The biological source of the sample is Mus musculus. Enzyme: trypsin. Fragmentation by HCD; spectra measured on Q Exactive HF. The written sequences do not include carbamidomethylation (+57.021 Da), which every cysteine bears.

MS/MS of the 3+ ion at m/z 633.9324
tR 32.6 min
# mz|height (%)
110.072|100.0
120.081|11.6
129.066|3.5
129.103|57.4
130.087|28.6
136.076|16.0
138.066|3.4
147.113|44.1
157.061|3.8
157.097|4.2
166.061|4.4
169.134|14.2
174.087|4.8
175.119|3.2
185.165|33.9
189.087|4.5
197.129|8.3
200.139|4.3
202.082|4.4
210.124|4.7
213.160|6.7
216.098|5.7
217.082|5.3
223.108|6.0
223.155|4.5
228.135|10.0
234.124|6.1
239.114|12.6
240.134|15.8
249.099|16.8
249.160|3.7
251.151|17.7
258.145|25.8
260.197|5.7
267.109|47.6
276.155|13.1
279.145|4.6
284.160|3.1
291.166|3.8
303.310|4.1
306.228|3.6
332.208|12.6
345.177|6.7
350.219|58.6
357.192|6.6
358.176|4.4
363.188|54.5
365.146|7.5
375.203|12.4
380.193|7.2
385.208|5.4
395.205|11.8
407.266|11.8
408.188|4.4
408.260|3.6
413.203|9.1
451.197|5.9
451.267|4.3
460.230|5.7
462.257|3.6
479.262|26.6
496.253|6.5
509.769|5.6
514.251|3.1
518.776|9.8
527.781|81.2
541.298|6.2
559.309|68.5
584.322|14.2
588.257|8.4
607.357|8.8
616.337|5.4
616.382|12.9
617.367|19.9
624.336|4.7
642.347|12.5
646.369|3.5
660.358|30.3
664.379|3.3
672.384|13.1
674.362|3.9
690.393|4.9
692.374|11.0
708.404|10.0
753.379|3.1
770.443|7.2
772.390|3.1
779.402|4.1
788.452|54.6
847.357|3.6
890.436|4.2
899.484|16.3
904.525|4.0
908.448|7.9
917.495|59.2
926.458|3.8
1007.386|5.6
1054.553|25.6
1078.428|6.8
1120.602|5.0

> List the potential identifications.
NSYLSQEACMQHCSGK (confidence 99%)

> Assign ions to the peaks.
{"H immonium": 110.07, "y1-H2O": 129.10, "y1-NH3": 130.09, "Y immonium": 136.08, "y1": 147.11, "a2": 174.09, "b2": 202.08, "y3": 291.17, "b3": 365.15, "y4": 451.20, "y5": 588.26, "y7": 847.36, "y8": 1007.39, "y9": 1078.43}

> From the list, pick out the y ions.
y1, y3, y4, y5, y7, y8 and y9.